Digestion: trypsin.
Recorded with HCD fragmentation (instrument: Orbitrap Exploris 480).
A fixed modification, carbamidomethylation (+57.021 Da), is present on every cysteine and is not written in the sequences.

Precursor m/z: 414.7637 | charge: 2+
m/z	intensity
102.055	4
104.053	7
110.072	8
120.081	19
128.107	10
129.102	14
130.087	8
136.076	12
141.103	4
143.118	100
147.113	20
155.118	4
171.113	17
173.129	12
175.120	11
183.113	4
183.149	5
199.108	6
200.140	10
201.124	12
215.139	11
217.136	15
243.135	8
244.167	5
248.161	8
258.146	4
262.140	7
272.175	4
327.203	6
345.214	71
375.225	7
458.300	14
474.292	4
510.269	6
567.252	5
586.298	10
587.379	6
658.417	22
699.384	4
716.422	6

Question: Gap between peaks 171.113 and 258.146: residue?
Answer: The residue mass of serine (S) is 87.032, which matches the gap of 87.033.

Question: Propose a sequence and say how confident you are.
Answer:
#1 GISIIPTK | very high

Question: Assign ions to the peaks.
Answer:
ion	m/z
y1-H2O	129.102
y1-NH3	130.087
a2	143.118
y1	147.113
b2	171.113
internal IS-CO	173.129
internal IS-H2O	183.113
internal PT	199.108
internal IS	201.124
y2	248.161
b3	258.146
y3-H2O	327.203
y3	345.214
y4	458.300
y6	658.417